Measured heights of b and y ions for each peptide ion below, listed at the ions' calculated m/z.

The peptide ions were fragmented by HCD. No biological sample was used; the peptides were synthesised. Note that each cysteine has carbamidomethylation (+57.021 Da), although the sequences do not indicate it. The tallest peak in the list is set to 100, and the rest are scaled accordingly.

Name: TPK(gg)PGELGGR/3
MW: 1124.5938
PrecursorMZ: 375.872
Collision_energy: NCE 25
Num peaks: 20
175.1190 12 y1
199.1077 5 b2
201.6266 13 y4++
221.1264 2 b3++
232.1404 6 y2
269.6528 2 b4++
289.1619 100 y3
298.1635 2 b5++
343.1850 6 y7++
362.6848 7 b6++
402.2459 44 y4
441.2456 14 b3
464.2540 5 y8++
512.7803 13 y9++
531.2885 5 y5
538.2984 2 b4
588.3100 7 y6
595.3198 5 b5
685.3628 19 y7
724.3624 28 b6

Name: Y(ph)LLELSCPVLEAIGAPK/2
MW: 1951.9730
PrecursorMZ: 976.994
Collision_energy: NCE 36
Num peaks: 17
147.1128 9 y1
244.1656 52 y2
315.2027 10 y3
357.1210 100 b2
372.2242 37 y4
470.2051 36 b3
485.3082 21 y5
556.3453 22 y6
599.2477 21 b4
685.3879 17 y7
712.3317 3 b5
798.4720 11 y8
994.5931 62 y10
1154.6238 20 y11
1241.6559 38 y12
1354.7399 26 y13
1483.7825 7 y14

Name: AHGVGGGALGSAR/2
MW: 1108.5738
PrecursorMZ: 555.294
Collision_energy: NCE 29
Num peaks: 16
175.1190 3 y1
209.1033 100 b2
266.1248 31 b3
365.1932 22 b4
390.2096 3 y4
422.2146 5 b5
479.2361 2 b6
503.2936 2 y5
519.7756 41 y12++
574.3307 1 y6
607.2947 1 b8
631.3522 2 y7
688.3737 5 y8
745.3951 28 y9
844.4636 8 y10
901.4850 53 y11

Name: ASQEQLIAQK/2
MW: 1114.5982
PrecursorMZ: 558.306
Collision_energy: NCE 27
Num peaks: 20
147.1128 24 y1
159.0764 17 b2
275.1714 16 y2
287.1350 7 b3
346.2085 100 y3
350.7213 2 y6++
416.1776 13 b4
459.2926 47 y4
479.2718 26 y8++
522.7878 16 y9++
544.2361 7 b5
572.3766 34 y5
657.3203 15 b6
700.4352 36 y6
770.4043 8 b7
829.4778 61 y7
841.4414 3 b8
957.5364 15 y8
969.5000 2 b9
1044.5684 2 y9

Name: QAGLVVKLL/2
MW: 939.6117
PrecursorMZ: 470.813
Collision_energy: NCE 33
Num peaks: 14
132.1019 24 y1
200.1030 36 b2
245.1860 48 y2
257.1244 14 b3
370.2085 9 b4
373.2809 100 y3
405.2658 14 b8++
469.2769 10 b5
472.3493 57 y4
568.3453 9 b6
571.4178 48 y5
741.5233 16 y7
809.5244 6 b8
812.5604 11 y8

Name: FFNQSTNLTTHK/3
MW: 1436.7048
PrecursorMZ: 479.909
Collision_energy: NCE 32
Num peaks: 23
147.1128 20 y1
243.6372 5 y4++
284.1717 52 y2
295.1441 38 b2
300.1792 4 y5++
357.2007 6 y6++
385.2194 41 y3
407.7245 4 y7++
409.1870 15 b3
451.2405 9 y8++
486.2671 100 y4
515.2698 8 y9++
537.2456 19 b4
572.2913 23 y10++
599.3511 49 y5
624.2776 9 b5
645.8255 10 y11++
713.3940 58 y6
814.4418 39 y7
839.3682 4 b7
901.4738 79 y8
1029.5323 11 y9
1154.5476 2 b10

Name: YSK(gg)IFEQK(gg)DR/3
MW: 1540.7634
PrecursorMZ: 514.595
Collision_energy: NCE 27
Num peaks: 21
175.1190 17 y1
251.1026 21 b2
266.6455 7 y3++
290.1459 42 y2
330.6748 10 y4++
395.1961 7 y5++
441.7214 12 b6++
468.7303 24 y6++
493.2405 22 b3
525.2723 10 y7++
532.2838 77 y3
606.3246 29 b4
626.8196 7 b8++
646.3413 47 y8++
660.3423 100 y4
689.8573 78 y9++
753.3930 25 b5
789.3849 62 y5
882.4356 14 b6
936.4534 54 y6
1049.5375 20 y7

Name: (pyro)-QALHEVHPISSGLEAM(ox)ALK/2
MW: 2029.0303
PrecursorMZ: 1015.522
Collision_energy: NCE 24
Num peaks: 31
147.1128 4 y1
260.1969 5 y2
331.2340 7 y3
433.2194 13 b4
478.2694 5 y4
549.3065 10 y5
562.2620 40 b5
661.3304 65 b6
678.3491 4 y6
741.3728 4 b14++
776.8914 9 b15++
798.3893 100 b7
848.4546 3 y8
850.4091 24 b16++
867.9458 11 y16++
885.9276 50 b17++
895.4421 3 b8
924.4879 3 y17++
935.4866 7 y9
942.4697 35 b18++
1008.5261 22 b9
1022.5187 16 y10
1095.5582 3 b10
1182.5902 3 b11
1232.6555 75 y12
1352.6957 5 b13
1369.7144 38 y13
1468.7828 10 y14
1481.7383 7 b14
1552.7754 6 b15
1597.8254 4 y15

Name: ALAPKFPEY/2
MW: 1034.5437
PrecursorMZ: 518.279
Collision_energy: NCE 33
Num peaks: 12
182.0812 33 y1
185.1284 100 b2
256.1656 13 b3
311.1237 2 y2
390.7000 39 y6++
408.1765 46 y3
555.2449 20 y4
628.3817 4 b6
683.3399 7 y5
780.3926 29 y6
851.4298 14 y7
854.4771 3 b8

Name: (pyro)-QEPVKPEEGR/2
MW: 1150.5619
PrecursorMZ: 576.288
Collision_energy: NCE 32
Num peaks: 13
175.1190 3 y1
232.1404 10 y2
241.0819 2 b2
338.1347 16 b3
358.1903 14 y6++
361.1830 5 y3
437.2031 4 b4
456.2509 27 y8++
490.2256 2 y4
587.2784 100 y5
715.3734 15 y6
814.4418 3 y7
911.4945 2 y8